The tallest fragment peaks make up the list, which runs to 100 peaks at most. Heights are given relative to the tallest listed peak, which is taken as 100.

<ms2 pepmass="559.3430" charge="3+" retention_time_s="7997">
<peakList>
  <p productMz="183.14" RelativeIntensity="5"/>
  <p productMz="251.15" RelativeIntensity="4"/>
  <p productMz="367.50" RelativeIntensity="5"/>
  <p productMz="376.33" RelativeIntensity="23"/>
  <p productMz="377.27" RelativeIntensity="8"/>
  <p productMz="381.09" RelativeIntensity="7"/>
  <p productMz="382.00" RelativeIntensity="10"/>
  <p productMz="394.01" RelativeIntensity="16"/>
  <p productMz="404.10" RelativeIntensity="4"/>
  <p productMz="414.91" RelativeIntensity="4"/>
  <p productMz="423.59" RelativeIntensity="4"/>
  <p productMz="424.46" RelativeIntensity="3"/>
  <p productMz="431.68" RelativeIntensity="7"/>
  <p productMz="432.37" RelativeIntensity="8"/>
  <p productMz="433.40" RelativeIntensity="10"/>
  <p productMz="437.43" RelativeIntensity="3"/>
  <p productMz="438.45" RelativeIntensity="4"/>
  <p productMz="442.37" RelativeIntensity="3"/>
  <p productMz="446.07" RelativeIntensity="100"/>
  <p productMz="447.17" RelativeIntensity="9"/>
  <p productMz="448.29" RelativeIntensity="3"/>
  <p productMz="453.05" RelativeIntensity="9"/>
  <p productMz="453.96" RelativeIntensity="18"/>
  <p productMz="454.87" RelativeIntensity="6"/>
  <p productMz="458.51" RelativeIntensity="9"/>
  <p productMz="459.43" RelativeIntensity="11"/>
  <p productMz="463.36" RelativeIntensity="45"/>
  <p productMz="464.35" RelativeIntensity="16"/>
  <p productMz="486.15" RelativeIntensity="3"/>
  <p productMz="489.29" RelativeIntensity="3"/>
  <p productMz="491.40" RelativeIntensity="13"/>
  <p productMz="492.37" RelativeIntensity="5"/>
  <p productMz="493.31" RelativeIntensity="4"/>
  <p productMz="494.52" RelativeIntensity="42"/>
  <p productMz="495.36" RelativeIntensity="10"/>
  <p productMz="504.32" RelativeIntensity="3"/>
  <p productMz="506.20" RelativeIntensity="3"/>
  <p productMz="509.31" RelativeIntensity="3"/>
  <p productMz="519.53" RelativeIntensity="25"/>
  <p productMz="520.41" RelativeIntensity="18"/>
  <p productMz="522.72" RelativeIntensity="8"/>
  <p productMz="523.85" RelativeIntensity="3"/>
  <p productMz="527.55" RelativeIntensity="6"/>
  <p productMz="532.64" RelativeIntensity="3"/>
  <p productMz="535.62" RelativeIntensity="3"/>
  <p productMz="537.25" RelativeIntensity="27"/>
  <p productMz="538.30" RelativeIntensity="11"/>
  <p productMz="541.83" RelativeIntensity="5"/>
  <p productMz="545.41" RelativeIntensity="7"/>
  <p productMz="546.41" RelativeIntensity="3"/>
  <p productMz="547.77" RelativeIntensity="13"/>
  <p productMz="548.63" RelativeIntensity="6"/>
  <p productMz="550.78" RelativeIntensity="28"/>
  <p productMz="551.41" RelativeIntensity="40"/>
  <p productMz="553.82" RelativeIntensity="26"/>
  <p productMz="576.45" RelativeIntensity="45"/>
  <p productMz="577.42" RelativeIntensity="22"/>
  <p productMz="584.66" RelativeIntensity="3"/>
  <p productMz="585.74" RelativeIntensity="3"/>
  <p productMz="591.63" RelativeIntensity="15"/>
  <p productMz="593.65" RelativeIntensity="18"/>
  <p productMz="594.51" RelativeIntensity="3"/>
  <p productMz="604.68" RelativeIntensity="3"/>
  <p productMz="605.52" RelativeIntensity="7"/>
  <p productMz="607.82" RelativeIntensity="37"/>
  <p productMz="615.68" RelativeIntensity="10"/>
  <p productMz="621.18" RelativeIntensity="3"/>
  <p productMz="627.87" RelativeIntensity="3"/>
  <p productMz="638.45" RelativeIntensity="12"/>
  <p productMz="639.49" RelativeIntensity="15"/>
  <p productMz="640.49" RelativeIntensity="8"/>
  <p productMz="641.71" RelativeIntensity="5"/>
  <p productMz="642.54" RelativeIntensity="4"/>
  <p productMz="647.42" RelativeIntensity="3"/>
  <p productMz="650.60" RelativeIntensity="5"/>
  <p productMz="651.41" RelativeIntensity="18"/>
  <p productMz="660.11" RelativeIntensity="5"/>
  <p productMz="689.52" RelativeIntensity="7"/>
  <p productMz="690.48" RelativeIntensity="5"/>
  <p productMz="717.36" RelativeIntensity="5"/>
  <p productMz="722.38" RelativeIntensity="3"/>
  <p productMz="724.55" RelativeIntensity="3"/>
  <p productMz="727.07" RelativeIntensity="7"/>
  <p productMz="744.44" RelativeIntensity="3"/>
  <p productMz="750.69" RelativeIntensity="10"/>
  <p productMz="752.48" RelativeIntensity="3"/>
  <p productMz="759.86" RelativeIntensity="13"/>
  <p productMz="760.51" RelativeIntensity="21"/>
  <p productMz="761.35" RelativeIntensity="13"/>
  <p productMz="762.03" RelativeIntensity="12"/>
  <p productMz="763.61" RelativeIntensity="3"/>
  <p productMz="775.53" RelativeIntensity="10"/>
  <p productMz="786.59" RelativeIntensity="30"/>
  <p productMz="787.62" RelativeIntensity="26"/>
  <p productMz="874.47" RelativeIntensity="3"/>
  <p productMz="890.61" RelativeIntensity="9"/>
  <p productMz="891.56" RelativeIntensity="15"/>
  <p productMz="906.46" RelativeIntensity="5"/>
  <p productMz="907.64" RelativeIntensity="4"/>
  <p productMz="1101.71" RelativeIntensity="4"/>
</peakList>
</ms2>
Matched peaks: {"y1": 376.33, "y1 13C": 377.27, "y5 2+": 394.01, "b5 2+": 446.07, "y6 2+": 458.51, "y2": 463.36, "y2 13C": 464.35, "b6 2+": 494.52, "b7 2+": 550.78, "y3": 576.45, "y3 13C": 577.42, "b8 2+": 607.82, "y4": 689.52, "y5": 786.59, "b5": 890.61}
Sequence: [TMT6plex]-RDLFEPILSK[TMT6plex]
Estimated probability: 99%
Modifications: a TMT 6/10/11-plex tag on the N-terminus and a TMT 6/10/11-plex tag on K10
Elemental formula: C72[13C]8H132N16[15N]2O20
Explained intensity: 38%
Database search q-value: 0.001
Protein: Inositol hexakisphosphate kinase 1 (IP6K1, Q92551)
Protein positions: 305-314
Species: Homo sapiens
Precursor neutral mass: 1675.007 Da
Order not shown by the fragments: R1-F4

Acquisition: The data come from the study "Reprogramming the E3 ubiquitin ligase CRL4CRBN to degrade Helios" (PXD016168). The sample is from Homo sapiens. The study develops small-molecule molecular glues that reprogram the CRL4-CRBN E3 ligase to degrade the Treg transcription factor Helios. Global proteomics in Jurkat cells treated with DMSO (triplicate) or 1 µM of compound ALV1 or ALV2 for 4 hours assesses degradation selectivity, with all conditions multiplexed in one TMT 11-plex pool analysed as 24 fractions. Digested with trypsin. The fragmentation method was CID, and the measurements were made on Orbitrap Fusion Lumos. Expect fragment mass errors of up to 0.5 m/z.